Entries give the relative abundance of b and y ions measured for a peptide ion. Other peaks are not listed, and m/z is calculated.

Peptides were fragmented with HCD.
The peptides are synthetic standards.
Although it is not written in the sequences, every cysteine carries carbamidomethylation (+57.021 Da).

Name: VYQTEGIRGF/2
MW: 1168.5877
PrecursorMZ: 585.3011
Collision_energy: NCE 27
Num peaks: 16
166.086 20 y1
223.108 30 y2
263.139 300 b2
379.209 190 y3
391.198 160 b3
454.235 110 y8^2+
492.245 20 b4
492.293 30 y4
535.767 100 y9^2+
549.314 410 y5
621.288 20 b5
678.357 330 y6
779.405 999 y7
907.463 839 y8
947.495 20 b8
1070.526 150 y9

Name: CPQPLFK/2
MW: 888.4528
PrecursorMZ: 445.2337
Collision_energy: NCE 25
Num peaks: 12
147.113 340 y1
258.091 200 b2
294.181 390 y2
365.218 569 y6^2+
386.149 310 b3
407.265 60 y3
483.202 20 b4
504.318 999 y4
596.286 160 b5
632.377 240 y5
729.429 410 y6
743.354 120 b6

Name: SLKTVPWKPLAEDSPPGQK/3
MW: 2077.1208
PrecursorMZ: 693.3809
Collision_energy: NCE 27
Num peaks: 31
147.113 80 y1
201.123 90 b2
329.218 130 b3
332.193 20 y3
429.246 60 y4
430.266 170 b4
519.311 30 b9^2+
526.298 200 y5
529.334 270 b5
569.791 539 y11^2+
613.330 240 y6
626.387 10 b6
633.838 150 y12^2+
726.878 30 y13^2+
728.357 110 y7
733.406 50 b13^2+
775.404 999 y14^2+
776.922 30 b14^2+
812.466 120 b7
824.938 230 y15^2+
825.448 200 b15^2+
857.400 160 y8
875.462 340 y16^2+
928.437 240 y9
939.510 180 y17^2+
940.561 160 b8
966.515 10 b18^2+
1041.521 80 y10
1138.574 759 y11
1266.669 50 y12
1552.837 20 b14

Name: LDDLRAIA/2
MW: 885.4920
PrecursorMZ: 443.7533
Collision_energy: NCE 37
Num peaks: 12
203.139 30 y2
229.118 180 b2
307.169 50 b5^2+
342.687 10 b6^2+
344.145 70 b3
430.277 90 y4
543.361 999 y5
613.330 150 b5
658.388 669 y6
684.367 220 b6
773.415 789 y7
797.452 20 b7

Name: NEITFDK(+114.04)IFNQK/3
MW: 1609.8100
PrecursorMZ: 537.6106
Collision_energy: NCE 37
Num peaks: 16
147.113 260 y1
244.093 500 b2
275.171 170 y2
357.177 120 b3
389.214 819 y3
446.256 60 y6^2+
458.225 40 b4
536.283 999 y4
538.275 30 b8^2+
577.304 50 y8^2+
627.828 40 y9^2+
649.367 480 y5
891.505 120 y6
1006.532 200 y7
1153.600 70 y8
1254.648 30 y9

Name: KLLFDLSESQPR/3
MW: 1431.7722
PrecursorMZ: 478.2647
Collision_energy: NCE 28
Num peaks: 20
136.589 20 y2^2+
175.119 90 y1
242.186 40 b2
244.135 50 y4^2+
272.172 480 y2
309.186 20 b5^2+
352.172 70 y6^2+
355.270 100 b3
400.230 190 y3
409.245 50 b7^2+
466.228 60 y8^2+
487.262 999 y4
502.339 80 b4
616.305 669 y5
617.366 759 b5
703.337 629 y6
730.450 400 b6
816.421 40 y7
817.482 120 b7
946.524 80 b8

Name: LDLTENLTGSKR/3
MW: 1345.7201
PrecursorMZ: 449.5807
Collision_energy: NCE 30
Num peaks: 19
175.119 200 y1
229.118 669 b2
274.661 50 y5^2+
303.214 40 y2
331.203 30 y6^2+
342.202 40 b3
388.225 160 y7^2+
390.246 60 y3
447.267 559 y4
452.746 320 y8^2+
503.270 809 y9^2+
548.315 999 y5
559.812 599 y10^2+
617.325 559 y11^2+
661.399 320 y6
686.336 80 b6
775.442 639 y7
904.485 430 y8
1005.532 290 y9

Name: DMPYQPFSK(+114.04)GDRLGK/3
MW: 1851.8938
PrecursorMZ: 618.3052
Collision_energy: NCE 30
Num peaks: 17
147.113 50 y1
204.134 30 y2
247.075 70 b2
444.257 20 y7^2+
473.319 50 y4
487.773 50 y8^2+
561.307 40 y9^2+
609.833 789 y10^2+
645.368 100 y6
673.862 220 y11^2+
755.394 250 y12^2+
803.920 999 y13^2+
887.506 40 y7
974.538 80 y8
1121.606 30 y9
1218.659 340 y10
1346.718 20 y11

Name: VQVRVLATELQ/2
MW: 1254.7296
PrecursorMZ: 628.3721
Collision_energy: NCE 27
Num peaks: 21
147.076 939 y1
228.134 80 b2
260.160 500 y2
327.203 10 b3
383.750 10 b7^2+
389.203 50 y3
434.274 40 b8^2+
483.304 20 b4
490.251 30 y4
498.795 200 b9^2+
555.338 30 b10^2+
561.288 50 y5
582.372 40 b5
674.372 10 y6
695.456 210 b6
766.493 240 b7
867.541 210 b8
929.541 20 y8
996.584 999 b9
1028.610 70 y9
1109.668 839 b10

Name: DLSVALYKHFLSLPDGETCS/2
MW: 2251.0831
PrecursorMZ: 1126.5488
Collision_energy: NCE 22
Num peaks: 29
229.118 10 b2
266.081 40 y2
367.128 50 y3
486.256 60 b5
553.192 130 y5
599.340 50 b6
744.417 30 b13^2+
762.403 20 b7
765.272 999 y7
850.456 140 b15^2+
878.356 120 y8
878.967 20 b16^2+
883.925 40 y15^2+
919.443 60 y16^2+
943.488 210 b17^2+
965.388 120 y9
968.977 20 y17^2+
994.012 130 b18^2+
1012.493 80 y18^2+
1027.557 20 b9
1069.035 100 y19^2+
1074.027 240 b19^2+
1078.472 50 y10
1174.625 70 b10
1225.541 30 y11
1287.710 110 b11
1362.599 30 y12
1374.742 50 b12
1487.826 150 b13

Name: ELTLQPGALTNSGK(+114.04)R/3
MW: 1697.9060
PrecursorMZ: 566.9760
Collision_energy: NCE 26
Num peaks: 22
175.119 10 y1
243.134 50 b2
338.180 10 y5^2+
344.182 30 b3
388.704 30 y6^2+
445.246 20 y7^2+
457.266 10 b4
474.278 40 y3
509.275 20 y9^2+
557.802 999 y10^2+
561.310 80 y4
585.324 30 b5
621.831 120 y11^2+
675.353 110 y5
678.373 30 y12^2+
728.897 90 y13^2+
776.401 130 y6
810.436 40 b8
889.485 40 y7
960.522 10 y8
1017.544 20 y9
1114.596 90 y10

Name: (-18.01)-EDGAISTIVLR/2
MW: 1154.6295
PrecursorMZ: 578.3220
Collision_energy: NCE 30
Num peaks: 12
175.119 70 y1
227.066 20 b2
284.088 150 b3
288.203 80 y2
355.125 509 b4
387.271 150 y3
468.209 140 b5
500.355 100 y4
555.241 50 b6
601.403 240 y5
688.435 999 y6
801.519 210 y7